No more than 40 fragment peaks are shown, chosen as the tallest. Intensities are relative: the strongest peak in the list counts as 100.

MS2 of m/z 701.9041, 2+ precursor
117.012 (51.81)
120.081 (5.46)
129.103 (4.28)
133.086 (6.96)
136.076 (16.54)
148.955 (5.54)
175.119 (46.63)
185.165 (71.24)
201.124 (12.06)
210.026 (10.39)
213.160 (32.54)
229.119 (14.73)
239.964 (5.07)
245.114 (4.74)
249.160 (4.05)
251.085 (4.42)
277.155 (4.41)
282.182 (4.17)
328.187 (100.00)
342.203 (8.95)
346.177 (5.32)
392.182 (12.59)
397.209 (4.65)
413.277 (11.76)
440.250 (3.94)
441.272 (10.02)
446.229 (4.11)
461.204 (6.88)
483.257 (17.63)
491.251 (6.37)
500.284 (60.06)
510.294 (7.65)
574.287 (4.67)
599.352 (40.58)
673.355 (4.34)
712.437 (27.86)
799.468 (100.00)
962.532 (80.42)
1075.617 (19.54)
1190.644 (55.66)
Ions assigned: {"328.187": "b3", "799.468": "y7", "962.532": "y8", "185.165": "a2", "500.284": "y4", "1190.644": "y10", "175.119": "y1", "599.352": "y5", "213.160": "b2", "712.437": "y6", "1075.617": "y9", "483.257": "y4-NH3", "136.076": "imm(Y)", "229.119": "ID internal", "392.182": "DLY internal", "201.124": "SI internal", "413.277": "a4", "441.272": "b4", "342.203": "IDL internal", "277.155": "LY internal", "673.355": "b6-H2O", "249.160": "LY-CO internal"}
Leading candidate: VIDLYSIVPIDR (99%)
Modified residues: none
Elemental formula: C65H107N15O19
Precursor error: +4.9 ppm
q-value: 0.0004
From protein: Transketolase (tktA, A0A0S4KS21)
Taxon: Candidatus Nitrospira
Precursor neutral mass: 1401.794 Da
Order not fixed by the main ion series: V1-I2, P9-D11

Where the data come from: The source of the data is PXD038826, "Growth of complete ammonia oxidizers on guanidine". This one is from Candidatus Nitrospira inopinata. Cells lysed in urea/thiourea, reduced with DTT, alkylated with iodoacetamide, trypsin digested, desalted on C18 ZipTips; nanoLC-MS on Q Exactive HF, Orbitrap MS 350-1550 m/z at 120,000 resolution. Digestion enzyme: trypsin. Which instrument and fragmentation? Q Exactive HF and HCD.